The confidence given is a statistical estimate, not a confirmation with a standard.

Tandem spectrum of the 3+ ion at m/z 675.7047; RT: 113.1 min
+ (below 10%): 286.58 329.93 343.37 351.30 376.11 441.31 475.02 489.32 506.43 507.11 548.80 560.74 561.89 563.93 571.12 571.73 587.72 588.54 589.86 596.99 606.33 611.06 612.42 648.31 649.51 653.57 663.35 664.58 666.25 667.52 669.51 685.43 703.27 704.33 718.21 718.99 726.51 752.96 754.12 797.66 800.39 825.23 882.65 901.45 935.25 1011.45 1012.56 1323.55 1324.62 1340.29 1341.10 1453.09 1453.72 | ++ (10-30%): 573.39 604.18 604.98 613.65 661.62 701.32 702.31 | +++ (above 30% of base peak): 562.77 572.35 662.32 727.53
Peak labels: y3++ 286.58, y4++ 343.37, y1 376.11, b7++ 562.77, y3 572.35, y3 iso1 573.39, b8-H2O++ 604.18, b8++ 613.65, b9-H2O++ 661.62, y4 685.43, b10++ 727.53, y5 800.39, y6 901.45, b6 1011.45, b6 iso1 1012.56, b10 1453.72
Likeliest peptide: [+229.1629]-C[+57.0215]TYVEEITDLPVK[+229.1629] (0.99)
Modified residues: a TMT 6/10/11-plex tag on the N-terminus, carbamidomethylation on C1 and a TMT 6/10/11-plex tag on K13
Calculated mass: 2024.0906 Da
Cleavages seen: 6 of 12
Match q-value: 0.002
Neutral mass: 2024.092 Da
Cleavage: one end was not made by the enzyme

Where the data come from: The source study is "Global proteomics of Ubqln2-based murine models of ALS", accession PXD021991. The study's record names Homo sapiens and Mus musculus. Conditions of this sample: material: hippocampus; tmt channels: Ubqln2 knockout and wild type littermates mixed; method: TMT10-plex SPS-MS3, Orbitrap Fusion; fraction: 2. The digest was prepared with trypsin. Fragmentation method: CID. Low-resolution MS/MS; allow 0.5 m/z on fragment masses.